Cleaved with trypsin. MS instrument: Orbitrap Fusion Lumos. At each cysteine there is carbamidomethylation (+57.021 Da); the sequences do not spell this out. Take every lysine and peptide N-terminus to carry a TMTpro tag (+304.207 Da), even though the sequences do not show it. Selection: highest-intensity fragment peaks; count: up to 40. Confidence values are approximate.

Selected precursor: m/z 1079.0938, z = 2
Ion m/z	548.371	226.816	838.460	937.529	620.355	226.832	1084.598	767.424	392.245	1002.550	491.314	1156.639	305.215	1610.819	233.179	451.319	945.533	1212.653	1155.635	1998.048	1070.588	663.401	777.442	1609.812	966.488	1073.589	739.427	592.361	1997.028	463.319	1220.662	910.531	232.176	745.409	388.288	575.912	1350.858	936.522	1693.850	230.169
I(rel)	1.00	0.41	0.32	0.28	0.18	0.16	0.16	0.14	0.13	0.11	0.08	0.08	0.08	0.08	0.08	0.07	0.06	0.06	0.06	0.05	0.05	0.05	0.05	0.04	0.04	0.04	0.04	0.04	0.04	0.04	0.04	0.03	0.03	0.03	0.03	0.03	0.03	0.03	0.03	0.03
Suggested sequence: SVEFAVFAGPANDPK (confidence 0.99)
Precursor error: -1.5 ppm | Cleavages seen: 13 of 14 | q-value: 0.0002
Fragment matches: 305.22 whole tag | 392.25 b1 | 451.32 y1 | 463.32 a2 | 491.31 b2 | 548.37 y2 | 592.36 a3 | 620.36 b3 | 663.40 y3 | 739.43 a4 | 767.42 b4 | 777.44 y4 | 838.46 b5 | 937.53 b6 | 945.53 y6 | 1002.55 y7 | 1070.59 prec-NH3 2+ | 1073.59 y8 | 1084.60 b7 | 1155.64 b8 | 1212.65 b9 | 1220.66 y9 | 1609.81 b13 | 1610.82 b13 M+1